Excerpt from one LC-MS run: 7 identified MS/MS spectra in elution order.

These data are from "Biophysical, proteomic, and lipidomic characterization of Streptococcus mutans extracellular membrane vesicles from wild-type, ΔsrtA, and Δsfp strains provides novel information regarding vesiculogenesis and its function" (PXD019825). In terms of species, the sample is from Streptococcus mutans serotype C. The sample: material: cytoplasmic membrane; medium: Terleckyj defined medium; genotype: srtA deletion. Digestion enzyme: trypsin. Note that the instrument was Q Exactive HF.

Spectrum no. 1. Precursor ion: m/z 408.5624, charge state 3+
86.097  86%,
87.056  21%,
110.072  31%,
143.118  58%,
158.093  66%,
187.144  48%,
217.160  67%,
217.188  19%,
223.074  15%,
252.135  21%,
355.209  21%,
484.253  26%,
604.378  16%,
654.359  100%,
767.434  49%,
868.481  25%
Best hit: NAAVTLGIEHAK
Chance of being right: 90%
Intensity explained: 64% | Backbone bonds with an ion: 5 of 11
Fragment annotation: 86.097 [immonium L/I], 87.056 [a(1)], 110.072 [immonium H], 158.093 [a(2)], 355.209 [y(3)], 484.253 [y(4)], 654.359 [y(6)], 767.434 [y(7)], 868.481 [y(8)]

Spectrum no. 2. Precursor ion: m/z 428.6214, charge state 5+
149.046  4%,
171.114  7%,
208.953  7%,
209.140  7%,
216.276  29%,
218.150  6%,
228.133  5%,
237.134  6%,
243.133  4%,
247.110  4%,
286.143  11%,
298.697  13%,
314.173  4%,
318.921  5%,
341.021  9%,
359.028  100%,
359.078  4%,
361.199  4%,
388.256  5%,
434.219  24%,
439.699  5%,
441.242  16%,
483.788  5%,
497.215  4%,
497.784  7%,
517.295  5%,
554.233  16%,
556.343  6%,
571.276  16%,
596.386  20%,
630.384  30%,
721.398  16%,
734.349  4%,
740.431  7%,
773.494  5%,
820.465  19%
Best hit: KHGIEGVVVIGGDGSYHGAMR
Chance of being right: 90%
Intensity explained: 28% | Backbone bonds with an ion: 8 of 20
Fragment annotation: 228.133 [IGG internal], 286.143 [y(5) 2+], 361.199 [b(7) 2+], 434.219 [y(4)], 439.699 [y(8) 2+], 497.215 [y(9) 2+], 554.233 [y(11) 2+], 571.276 [y(5)], 721.398 [b(7)], 734.349 [y(6)], 820.465 [b(8)]
Likely also present: VKTNLVIEAVAK, 3+, precursor 428.93. Ions: 218.150 [y(2)], 388.256 [y(4)], 517.295 [y(5)], 556.343 [b(5)], 630.384 [y(6)]

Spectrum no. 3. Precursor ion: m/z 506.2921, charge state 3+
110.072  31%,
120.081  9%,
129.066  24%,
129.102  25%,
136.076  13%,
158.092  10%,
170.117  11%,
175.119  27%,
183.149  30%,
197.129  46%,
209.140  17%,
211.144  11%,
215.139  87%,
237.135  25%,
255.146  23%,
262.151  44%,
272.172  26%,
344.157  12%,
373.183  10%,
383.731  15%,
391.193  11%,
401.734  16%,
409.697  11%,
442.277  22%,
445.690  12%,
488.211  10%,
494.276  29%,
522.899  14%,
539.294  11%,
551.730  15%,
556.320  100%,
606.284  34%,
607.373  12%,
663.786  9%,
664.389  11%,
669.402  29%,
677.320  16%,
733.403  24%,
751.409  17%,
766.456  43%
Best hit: HVTVGLGSPINGIPR
Chance of being right: 99%
Intensity explained: 52% | Backbone bonds with an ion: 8 of 14
Fragment annotation: 110.072 [immonium H], 158.092 [y(1)-NH3], 175.119 [y(1)], 183.149 [PI-CO internal], 209.140 [a(2)], 211.144 [PI internal], 237.135 [b(2)], 255.146 [y(2)-NH3], 272.172 [y(2)], 383.731 [y(7) 2+], 442.277 [y(4)], 494.276 [b(5)], 539.294 [y(5)-NH3], 556.320 [y(5)], 669.402 [y(6)], 733.403 [b(8)-H2O], 751.409 [b(8)], 766.456 [y(7)]

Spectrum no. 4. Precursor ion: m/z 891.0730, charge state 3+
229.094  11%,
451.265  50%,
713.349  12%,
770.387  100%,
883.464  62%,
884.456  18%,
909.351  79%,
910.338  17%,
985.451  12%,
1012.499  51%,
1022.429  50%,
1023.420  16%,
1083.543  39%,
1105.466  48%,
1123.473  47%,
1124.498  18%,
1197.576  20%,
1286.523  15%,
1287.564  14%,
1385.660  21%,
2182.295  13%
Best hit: REAYNC(+57.02)DITYSTNAEIGFDYLR
Chance of being right: 99%
Intensity explained: 83% | Backbone bonds with an ion: 11 of 21
Fragment annotation: 451.265 [y(3)], 713.349 [y(5)], 770.387 [y(6)], 883.464 [y(7)], 909.351 [b(7)], 1012.499 [y(8)], 1022.429 [b(8)], 1083.543 [y(9)], 1105.466 [b(9)-H2O], 1123.473 [b(9)], 1197.576 [y(10)], 1286.523 [b(10)], 1385.660 [y(12)]

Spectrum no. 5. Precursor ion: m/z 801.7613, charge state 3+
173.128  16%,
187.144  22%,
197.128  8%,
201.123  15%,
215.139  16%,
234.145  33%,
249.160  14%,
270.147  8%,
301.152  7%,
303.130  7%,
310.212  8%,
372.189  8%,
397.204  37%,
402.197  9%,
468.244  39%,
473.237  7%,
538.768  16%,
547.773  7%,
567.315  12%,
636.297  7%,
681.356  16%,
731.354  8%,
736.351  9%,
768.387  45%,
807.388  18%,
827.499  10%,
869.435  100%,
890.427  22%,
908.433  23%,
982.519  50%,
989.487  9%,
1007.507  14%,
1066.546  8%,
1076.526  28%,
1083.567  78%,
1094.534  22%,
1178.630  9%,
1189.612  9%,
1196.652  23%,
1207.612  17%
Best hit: LYKDSEATVSLLTITSNVAYSK
Chance of being right: 99%
Intensity explained: 94% | Backbone bonds with an ion: 15 of 21
Fragment annotation: 173.128 [TV-CO internal], 187.144 [LT-CO internal], 197.128 [LT-H2O internal], 201.123 [TV internal], 215.139 [LT internal], 234.145 [y(2)], 249.160 [a(2)], 301.152 [SNV internal], 303.130 [TSN internal], 372.189 [SNVA internal], 397.204 [y(3)], 402.197 [TSNV internal], 468.244 [y(4)], 538.768 [b(10)-H2O 2+], 547.773 [b(10) 2+], 567.315 [y(5)], 681.356 [y(6)], 736.351 [b(6)], 768.387 [y(7)], 807.388 [b(7)], 869.435 [y(8)], 890.427 [b(8)-H2O], 908.433 [b(8)], 982.519 [y(9)], 989.487 [b(9)-H2O], 1007.507 [b(9)], 1066.546 [y(10)-NH3], 1076.526 [b(10)-H2O], 1083.567 [y(10)], 1094.534 [b(10)], 1178.630 [y(11)-H2O], 1189.612 [b(11)-H2O], 1196.652 [y(11)], 1207.612 [b(11)]

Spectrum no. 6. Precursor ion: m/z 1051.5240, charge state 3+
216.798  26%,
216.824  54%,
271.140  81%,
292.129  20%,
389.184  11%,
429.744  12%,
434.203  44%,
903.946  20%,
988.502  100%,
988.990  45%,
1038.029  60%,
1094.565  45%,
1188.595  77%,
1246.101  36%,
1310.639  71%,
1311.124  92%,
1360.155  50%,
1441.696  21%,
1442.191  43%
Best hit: AAQYVEDGMIVGLGTGSTAYYFVEEIGRR
Chance of being right: 90%
Intensity explained: 73% | Backbone bonds with an ion: 9 of 28
Fragment annotation: 271.140 [b(3)], 292.129 [QY internal], 429.744 [y(7) 2+], 434.203 [b(4)], 988.502 [y(18) 2+], 1038.029 [y(19) 2+], 1094.565 [y(20) 2+], 1188.595 [y(22) 2+], 1246.101 [y(23) 2+], 1310.639 [y(24) 2+], 1360.155 [y(25) 2+], 1441.696 [y(26) 2+], 1442.191 [y(26) 2+ 13C]

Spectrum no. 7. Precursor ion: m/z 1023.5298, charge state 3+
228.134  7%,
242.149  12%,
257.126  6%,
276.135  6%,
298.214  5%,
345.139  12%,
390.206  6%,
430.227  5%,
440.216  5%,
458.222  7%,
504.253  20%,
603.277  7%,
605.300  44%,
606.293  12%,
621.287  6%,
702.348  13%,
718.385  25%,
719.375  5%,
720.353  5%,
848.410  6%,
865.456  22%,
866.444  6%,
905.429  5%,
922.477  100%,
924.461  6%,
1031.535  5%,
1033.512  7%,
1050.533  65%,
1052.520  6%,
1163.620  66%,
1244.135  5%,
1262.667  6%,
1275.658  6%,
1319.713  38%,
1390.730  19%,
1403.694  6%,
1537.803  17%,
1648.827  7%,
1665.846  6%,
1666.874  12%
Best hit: GTGEIYVQSLNLQQFAGVLQGFITNTNR
Chance of being right: 99%
Intensity explained: 89% | Backbone bonds with an ion: 19 of 27
Fragment annotation: 228.134 [VQ internal], 242.149 [LQ internal], 257.126 [QQ internal], 276.135 [QF internal], 345.139 [b(4)], 390.206 [y(3)], 430.227 [a(5)], 440.216 [b(5)-H2O], 458.222 [b(5)], 504.253 [y(4)], 603.277 [b(6)-H2O], 605.300 [y(5)], 621.287 [b(6)], 702.348 [b(7)-H2O], 718.385 [y(6)], 720.353 [b(7)], 848.410 [b(8)], 865.456 [y(7)], 922.477 [y(8)], 1033.512 [y(9)-NH3], 1050.533 [y(9)], 1163.620 [y(10)], 1262.667 [y(11)], 1275.658 [b(12)], 1319.713 [y(12)], 1390.730 [y(13)], 1403.694 [b(13)], 1537.803 [y(14)], 1648.827 [y(15)-NH3], 1665.846 [y(15)]